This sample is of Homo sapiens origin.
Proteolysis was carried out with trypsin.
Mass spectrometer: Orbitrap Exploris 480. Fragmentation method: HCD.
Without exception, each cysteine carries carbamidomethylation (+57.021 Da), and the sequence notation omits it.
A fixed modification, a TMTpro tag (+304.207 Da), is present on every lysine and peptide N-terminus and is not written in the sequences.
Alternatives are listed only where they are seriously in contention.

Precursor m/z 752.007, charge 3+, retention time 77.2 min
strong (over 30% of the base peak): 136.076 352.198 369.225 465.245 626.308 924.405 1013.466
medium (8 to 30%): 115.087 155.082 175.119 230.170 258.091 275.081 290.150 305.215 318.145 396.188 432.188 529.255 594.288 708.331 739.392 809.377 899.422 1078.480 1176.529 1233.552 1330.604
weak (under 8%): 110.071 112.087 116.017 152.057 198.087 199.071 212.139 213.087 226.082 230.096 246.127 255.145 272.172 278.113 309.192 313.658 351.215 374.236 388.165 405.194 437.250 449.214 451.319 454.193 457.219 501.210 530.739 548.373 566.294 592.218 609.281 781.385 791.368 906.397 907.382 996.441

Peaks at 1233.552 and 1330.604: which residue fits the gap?
A difference of 97.052 is observed; it matches proline (P), residue mass 97.053.

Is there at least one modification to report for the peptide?
None to report.

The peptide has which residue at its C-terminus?
R, that is, arginine.

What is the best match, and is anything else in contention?
  CENTDPGYNCLPCPPR (very strong)

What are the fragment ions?
imm R-NH3 (112.09) | imm Y (136.08) | internal-PG (155.08) | y(1)+ (175.12) | internal-DP (213.09) | internal-PC-CO (230.10) | y(2)-NH3+ (255.15) | internal-PC (258.09) | y(2)+ (272.17) | internal-NC (275.08) | internal-YN (278.11) | tag ion (305.22) | y(5)++ (313.66) | internal-PGY (318.15) | y(3)-H2O+ (351.22) | y(3)-NH3+ (352.20) | y(3)+ (369.23) | internal-NCL (388.17) | internal-PGYN (432.19) | a(1)+ (437.25) | b(1)+ (465.25) | y(4)+ (529.26) | a(2)+ (566.29) | internal-PGYNC (592.22) | b(2)+ (594.29) | y(5)-NH3+ (609.28) | y(5)+ (626.31) | b(3)+ (708.33) | y(6)+ (739.39) | a(4)+ (781.39) | b(4)-H2O+ (791.37) | b(4)+ (809.38) | y(7)+ (899.42) | b(5)-H2O+ (906.40) | b(5)-NH3+ (907.38) | b(5)+ (924.41) | y(8)-NH3+ (996.44) | y(8)+ (1013.47) | b(7)+ (1078.48) | y(9)+ (1176.53) | y(10)+ (1233.55) | y(11)+ (1330.60)

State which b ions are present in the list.
b1, b2, b3, b4, b5 and b7.

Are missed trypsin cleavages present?
None.

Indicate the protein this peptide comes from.
Thrombospondin-1 (THBS1, P07996), residues 608 to 623.

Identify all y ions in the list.
y1, y2, y3, y4, y5, y6, y7, y8, y9, y10 and y11.